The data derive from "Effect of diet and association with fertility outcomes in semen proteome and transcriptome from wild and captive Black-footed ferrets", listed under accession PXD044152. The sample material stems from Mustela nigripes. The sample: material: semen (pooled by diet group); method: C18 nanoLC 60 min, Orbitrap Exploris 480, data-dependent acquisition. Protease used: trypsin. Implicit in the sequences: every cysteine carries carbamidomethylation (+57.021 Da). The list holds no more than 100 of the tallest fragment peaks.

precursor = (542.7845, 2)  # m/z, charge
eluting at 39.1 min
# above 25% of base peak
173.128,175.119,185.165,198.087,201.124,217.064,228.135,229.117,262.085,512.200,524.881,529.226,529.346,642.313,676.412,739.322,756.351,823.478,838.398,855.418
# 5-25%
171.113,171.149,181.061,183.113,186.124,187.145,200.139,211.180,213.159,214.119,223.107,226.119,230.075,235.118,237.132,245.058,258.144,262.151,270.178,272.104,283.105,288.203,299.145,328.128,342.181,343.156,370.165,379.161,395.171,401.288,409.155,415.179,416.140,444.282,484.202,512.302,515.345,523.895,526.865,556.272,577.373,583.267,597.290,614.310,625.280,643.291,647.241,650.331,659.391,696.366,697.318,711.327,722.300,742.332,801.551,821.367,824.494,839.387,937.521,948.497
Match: M[Oxidation]NFFQILR
Conf.: near certain, 99%
Other candidates: n/a
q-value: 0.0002
Interpreted peaks: y1 at 175.119, b2-64 at 198.087, b2-17 at 245.058, b2 at 262.085, y2 at 288.203, y3 at 401.288, b3 at 409.155, y4 at 529.346, y5-17 at 659.391, y5 at 676.412, y6 at 823.478, y7 at 937.521